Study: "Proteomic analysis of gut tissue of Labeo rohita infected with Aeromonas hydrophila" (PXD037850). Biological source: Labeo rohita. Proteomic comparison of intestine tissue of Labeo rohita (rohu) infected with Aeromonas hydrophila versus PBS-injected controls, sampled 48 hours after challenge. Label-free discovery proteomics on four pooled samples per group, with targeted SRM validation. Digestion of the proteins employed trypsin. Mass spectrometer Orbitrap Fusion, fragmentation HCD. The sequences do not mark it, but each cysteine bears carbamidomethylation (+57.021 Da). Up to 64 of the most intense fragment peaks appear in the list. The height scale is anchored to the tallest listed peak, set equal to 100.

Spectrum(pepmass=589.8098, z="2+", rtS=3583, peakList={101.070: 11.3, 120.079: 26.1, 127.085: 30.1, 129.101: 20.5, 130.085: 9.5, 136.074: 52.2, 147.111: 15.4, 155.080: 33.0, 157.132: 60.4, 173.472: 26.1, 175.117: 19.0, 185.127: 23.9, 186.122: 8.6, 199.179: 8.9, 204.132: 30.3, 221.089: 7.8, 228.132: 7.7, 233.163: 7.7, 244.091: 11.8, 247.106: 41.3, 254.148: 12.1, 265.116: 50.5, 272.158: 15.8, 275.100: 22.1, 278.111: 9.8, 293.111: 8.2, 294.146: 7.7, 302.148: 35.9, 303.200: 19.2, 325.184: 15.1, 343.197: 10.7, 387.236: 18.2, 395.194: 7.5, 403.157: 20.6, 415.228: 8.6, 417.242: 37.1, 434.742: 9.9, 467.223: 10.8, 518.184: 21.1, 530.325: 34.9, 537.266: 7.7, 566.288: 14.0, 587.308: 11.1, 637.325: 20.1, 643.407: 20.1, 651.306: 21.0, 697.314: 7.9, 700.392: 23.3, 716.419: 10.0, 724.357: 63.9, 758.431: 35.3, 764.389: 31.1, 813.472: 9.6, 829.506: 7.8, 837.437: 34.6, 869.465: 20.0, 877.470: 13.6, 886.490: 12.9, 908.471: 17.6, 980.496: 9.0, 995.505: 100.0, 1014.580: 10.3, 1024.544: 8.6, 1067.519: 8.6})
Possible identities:
- GPFLLNAATM[Oxidation]K (prob. 0.90)
Mods: oxidation on M10; Molecular formula: C53H87N13O15S; Precursor error: -9.7 ppm; Intensity explained: 25%; Bond coverage: 8 of 10; Residues whose order the peaks leave open: G1-P2
Matched peaks:
147.111 y1
294.146 y2
395.194 y3
537.266 y5
651.306 y6
764.389 y7
877.470 y8
1024.544 y9
155.080 b2
302.148 b3
415.228 b4
129.101 y1-H2O
130.085 y1-NH3
587.308 y6-CH4SO
700.392 y7-CH4SO
813.472 y8-CH4SO
127.085 a2
387.236 a4
120.079 immonium F